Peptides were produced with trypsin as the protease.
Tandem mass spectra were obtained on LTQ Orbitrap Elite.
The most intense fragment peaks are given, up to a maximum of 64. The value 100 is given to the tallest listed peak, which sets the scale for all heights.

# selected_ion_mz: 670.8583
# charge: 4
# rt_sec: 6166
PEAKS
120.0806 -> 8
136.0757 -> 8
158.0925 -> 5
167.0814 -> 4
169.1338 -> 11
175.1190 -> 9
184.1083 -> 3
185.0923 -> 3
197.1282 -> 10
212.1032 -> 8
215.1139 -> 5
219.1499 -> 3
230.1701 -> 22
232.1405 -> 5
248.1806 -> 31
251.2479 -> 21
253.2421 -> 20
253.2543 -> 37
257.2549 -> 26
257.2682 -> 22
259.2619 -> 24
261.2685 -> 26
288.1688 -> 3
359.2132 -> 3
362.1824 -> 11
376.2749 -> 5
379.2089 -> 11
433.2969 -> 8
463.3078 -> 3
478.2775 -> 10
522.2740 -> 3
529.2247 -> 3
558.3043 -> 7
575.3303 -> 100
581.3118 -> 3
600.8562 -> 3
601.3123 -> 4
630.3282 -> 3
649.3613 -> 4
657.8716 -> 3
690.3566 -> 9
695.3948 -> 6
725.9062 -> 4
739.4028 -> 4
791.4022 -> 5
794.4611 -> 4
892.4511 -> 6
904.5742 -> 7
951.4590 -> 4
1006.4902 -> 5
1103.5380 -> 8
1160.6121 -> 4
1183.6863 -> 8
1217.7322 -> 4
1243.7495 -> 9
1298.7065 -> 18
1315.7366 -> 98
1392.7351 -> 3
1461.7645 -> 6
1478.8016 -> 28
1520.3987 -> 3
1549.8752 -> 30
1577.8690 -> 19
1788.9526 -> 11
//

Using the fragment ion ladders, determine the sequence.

The precursor, m/z 670.8583 with charge state 4+, has neutral mass 2679.404 Da.

Here is the y series, read from the C-terminus and starting from water plus a proton (19.018):
y1 175.1190: +156.1012 = R
y2 232.1405: +57.0215 = G
y3 379.2089: +147.0684 = F
y4 478.2775: +99.0686 = V
y5 575.3303: +97.0528 = P
y6 690.3566: +115.0263 = D
y7 791.4022: +101.0456 = T
y8 892.4511: +101.0489 = T
y9 1006.4902: +114.0391 = N
y10 1103.5380: +97.0478 = P
From: last y ion; to: whole peptide (MH+); difference: 1576.87 = an unresolved gap

b ladder (N-terminus first), start = proton (1.007):
b(n) 1315.7366: +1314.7293 = an unresolved gap
b(n) 1478.8016: +163.0650 = Y
b(n) 1577.8690: +99.0674 = V
b(n) 1788.9526: +211.0836 = a gap, perhaps N + P

That gives <gap 1314.7293>YVPNTTDPVFGR; these steps do not settle the rest.

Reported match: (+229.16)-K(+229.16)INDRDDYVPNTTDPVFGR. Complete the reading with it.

(+229.16)-K(+229.16)INDRDD weighs 1314.730, for the gap of 1314.7293.
The whole peptide comes to 2679.402 Da, against 2679.404 measured.

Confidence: 99%
Fragment ions: y5+ = 575.3303, b7+ = 1315.7366, a9+ = 1549.8752, b8+ = 1478.8016, cleaved tag = 230.1701, b9+ = 1577.8690, b7-NH3+ = 1298.7065, int(VP-CO) = 169.1338, b11+ = 1788.9526, y3-NH3+ = 362.1824, y3+ = 379.2089, y4+ = 478.2775, int(VP) = 197.1282, y6+ = 690.3566, y1+ = 175.1190, imm Y = 136.0757, imm F = 120.0806, int(PN) = 212.1032, y10+ = 1103.5380, b6-NH3+ = 1183.6863, y5-NH3+ = 558.3043, b8-NH3+ = 1461.7645, y8+ = 892.4511, y9+ = 1006.4902, y2-NH3+ = 215.1139, y2+ = 232.1405, y1-NH3+ = 158.0925, y7+ = 791.4022, b7-H2O++ = 649.3613, b6++ = 600.8562, int(PN-CO) = 184.1083, int(PNTTD) = 529.2247, y5++ = 288.1688